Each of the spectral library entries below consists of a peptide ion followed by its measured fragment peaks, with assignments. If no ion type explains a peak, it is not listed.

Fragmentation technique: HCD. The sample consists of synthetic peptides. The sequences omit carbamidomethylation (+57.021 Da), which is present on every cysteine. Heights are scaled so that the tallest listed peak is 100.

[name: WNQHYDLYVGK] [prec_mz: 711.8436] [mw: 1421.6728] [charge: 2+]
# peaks
110.071; 7 [H immonium]
129.102; 26 [y(1)-H2O]
130.086; 11 [y(1)-NH3]
136.076; 26 [Y immonium]
147.113; 23 [y(1)]
159.092; 44 [W immonium]
186.124; 19 [y(2)-H2O]
187.107; 6 [y(2)-NH3]
204.134; 100 [y(2)]
284.103; 21 [b(2)-NH3]
301.129; 22 [b(2)]
303.203; 41 [y(3)]
392.181; 7 [int. YDL]
412.161; 7 [b(3)-NH3]
416.155; 5 [int. HYD]
429.187; 10 [b(3)]
466.265; 15 [y(4)]
497.753; 11 [y(8)^2]
529.241; 6 [int. HYDL]
538.252; 10 [a(4)]
549.219; 4 [b(4)-NH3]
552.777; 11 [y(9)-H2O^2]
553.272; 17 [y(9)-NH3^2]
566.247; 11 [b(4)]
579.350; 14 [y(5)]
618.804; 15 [y(10)^2]
694.380; 12 [y(6)]
701.319; 4 [a(5)]
703.330; 29 [precursor-NH3^2]
729.309; 8 [b(5)]
827.313; 14 [b(6)-NH3]
844.337; 16 [b(6)]
857.439; 24 [y(7)]
929.422; 7 [a(7)]
940.399; 19 [b(7)-NH3]
957.420; 25 [b(7)]
994.496; 23 [y(8)]
1092.491; 7 [a(8)]
1103.458; 17 [b(8)-NH3]
1105.535; 9 [y(9)-NH3]
1120.485; 27 [b(8)]
1122.557; 5 [y(9)]
1202.531; 6 [b(9)-NH3]
1219.560; 9 [b(9)]
//
Chance of being right: 99%

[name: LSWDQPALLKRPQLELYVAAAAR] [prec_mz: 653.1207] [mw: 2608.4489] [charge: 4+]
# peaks
136.076; 12 [Y immonium]
159.092; 13 [W immonium]
171.113; 2 [int. VA]
173.129; 24 [a(2)]
175.119; 2 [y(1)]
201.124; 26 [b(2)]
230.137; 4 [y(5)^2]
246.124; 3 [int. SW-CO]
274.119; 5 [int. SW]
279.671; 3 [y(6)^2]
302.114; 2 [int. WD]
317.194; 10 [y(3)]
369.193; 4 [b(3)-H2O]
388.231; 22 [y(4)]
430.171; 4 [int. WDQ]
459.268; 44 [y(5)]
502.231; 3 [b(4)]
558.338; 16 [y(6)]
648.620; 3 [precursor-H2O^4]
648.869; 6 [precursor-NH3^4]
649.120; 4 [precursor-NH3^4 13C]
660.731; 15 [y(18)^3]
703.420; 9 [y(19)^3]
721.400; 7 [y(7)]
729.420; 4 [y(13)^2]
741.761; 29 [y(20)^3]
793.467; 5 [y(14)^2]
803.786; 100 [y(21)^3]
832.798; 90 [y(22)^3]
834.483; 3 [y(8)]
850.008; 6 [y(15)^2]
888.491; 5 [b(15)^2]
906.549; 4 [y(16)^2]
911.469; 2 [b(8)]
945.038; 13 [b(16)^2]
990.595; 21 [y(18)^2]
1026.568; 15 [b(17)^2]
1076.109; 4 [b(18)^2]
1112.138; 4 [y(20)^2]
//
Chance of being right: 99%

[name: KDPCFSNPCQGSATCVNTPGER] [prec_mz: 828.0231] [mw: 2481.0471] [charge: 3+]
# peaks
175.118; 13 [y(1)]
226.119; 12 [b(2)-H2O]
230.096; 9 [int. PC-CO]
244.130; 10 [b(2)]
258.091; 23 [int. PC]
262.085; 10 [int. TC]
386.151; 18 [int. PCQ]
458.235; 100 [y(4)]
501.213; 15 [b(4)]
559.289; 27 [y(5)]
606.231; 12 [int. PCFSN]
646.266; 12 [b(11)^2]
648.289; 21 [b(5)]
673.326; 73 [y(6)]
681.270; 9 [b(12)-NH3^2]
689.784; 12 [b(12)^2]
716.305; 8 [b(13)-H2O^2]
716.797; 10 [b(13)-NH3^2]
725.303; 13 [b(13)^2]
735.313; 18 [b(6)]
772.398; 49 [y(7)]
808.855; 12 [y(15)-NH3^2]
817.354; 30 [y(15)^2]
822.361; 8 [precursor-NH3^3]
831.354; 12 [b(7)-H2O]
832.333; 25 [b(7)-NH3]
849.353; 78 [b(7)]
932.425; 57 [y(8)]
1015.458; 10 [y(9)-H2O]
1033.470; 77 [y(9)]
1104.510; 30 [y(10)]
1191.549; 16 [y(11)]
1230.549; 11 [y(12)-H2O]
1231.557; 15 [y(12)-NH3]
1234.503; 9 [b(10)]
1248.568; 44 [y(12)]
1359.621; 12 [y(13)-NH3]
1376.621; 16 [y(13)]
//
Chance of being right: 99%